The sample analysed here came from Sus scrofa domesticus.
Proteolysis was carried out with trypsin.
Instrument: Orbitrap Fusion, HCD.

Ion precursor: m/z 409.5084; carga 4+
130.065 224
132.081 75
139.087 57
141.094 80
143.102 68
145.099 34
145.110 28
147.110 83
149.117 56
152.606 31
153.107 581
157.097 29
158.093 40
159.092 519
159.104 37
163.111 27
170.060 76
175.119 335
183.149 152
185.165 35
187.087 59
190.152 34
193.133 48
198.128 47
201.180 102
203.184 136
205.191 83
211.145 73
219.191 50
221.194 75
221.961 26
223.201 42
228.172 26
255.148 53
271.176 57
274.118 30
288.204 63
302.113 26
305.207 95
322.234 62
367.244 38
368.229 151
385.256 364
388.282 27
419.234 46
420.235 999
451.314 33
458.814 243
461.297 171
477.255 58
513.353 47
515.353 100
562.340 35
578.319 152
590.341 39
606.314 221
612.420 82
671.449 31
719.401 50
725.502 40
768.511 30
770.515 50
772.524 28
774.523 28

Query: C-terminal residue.
Arginine, symbol R.

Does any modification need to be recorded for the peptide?
Yes, the peptide is modified: an iTRAQ 8-plex tag on the N-terminus and an iTRAQ 8-plex tag on K5.

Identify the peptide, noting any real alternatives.
(itraq8)-DWLVK(itraq8)PIR
Reliability: secure, 99%

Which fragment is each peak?
y_1-NH3 158.093, imm(W) 159.092, y_1 175.119, internal-PI-CO 183.149, y_3 2+ 193.133, internal-PI 211.145, y_2-NH3 271.176, y_2 288.204, y_3-H2O 367.244, y_3-NH3 368.229, y_3 385.256, b_1 420.235, y_5 2+ 458.814, y_6 2+ 515.353, a_2 578.319, b_2 606.314, b_3 719.401